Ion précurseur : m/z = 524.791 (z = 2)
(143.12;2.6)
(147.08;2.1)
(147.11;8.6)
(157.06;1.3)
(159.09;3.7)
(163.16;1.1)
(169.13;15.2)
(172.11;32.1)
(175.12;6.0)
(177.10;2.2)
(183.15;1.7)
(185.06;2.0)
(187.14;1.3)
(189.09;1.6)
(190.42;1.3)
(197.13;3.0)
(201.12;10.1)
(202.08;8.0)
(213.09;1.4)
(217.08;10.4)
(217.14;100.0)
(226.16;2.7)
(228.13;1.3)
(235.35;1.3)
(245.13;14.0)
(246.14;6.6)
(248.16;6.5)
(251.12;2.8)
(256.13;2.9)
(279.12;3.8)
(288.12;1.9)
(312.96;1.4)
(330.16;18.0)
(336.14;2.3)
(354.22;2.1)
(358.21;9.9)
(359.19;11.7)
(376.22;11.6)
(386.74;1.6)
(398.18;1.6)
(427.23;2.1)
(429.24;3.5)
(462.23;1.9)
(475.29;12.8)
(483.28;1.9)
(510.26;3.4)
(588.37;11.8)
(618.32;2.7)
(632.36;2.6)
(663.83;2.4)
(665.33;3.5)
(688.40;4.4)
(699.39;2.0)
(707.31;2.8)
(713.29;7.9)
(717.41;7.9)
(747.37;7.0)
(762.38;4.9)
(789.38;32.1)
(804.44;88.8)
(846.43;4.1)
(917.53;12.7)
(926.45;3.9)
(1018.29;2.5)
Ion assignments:
147.11,y1
189.09,internal-SE-CO
201.12,internal-IS
217.08,internal-SE
217.14,a2
228.13,internal-VQ
245.13,b2
248.16,y2
330.16,internal-ISE
358.21,y3-H2O
359.19,y3-NH3
376.22,y3
429.24,internal-SELV
475.29,y4
588.37,y5
717.41,y6
804.44,y7
917.53,y8
Interpretation: MISELVQTK, 0.99
Modified residues: none
Theoretical neutral mass: 1047.5634 Da
Cleavages seen: 8 of 8
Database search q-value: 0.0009
Neutral mass: 1047.567 Da

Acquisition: The sample comes from Arabidopsis thaliana. GSrhino tag affinity purification on IgG magnetic beads from total protein extracts (some with DSP cross-linking or digitonin, or TAP), on-bead or in-solution Trypsin/Lys-C digestion, label-free LC-MS/MS on LTQ Orbitrap Velos or Q Exactive. Digestion enzyme: trypsin.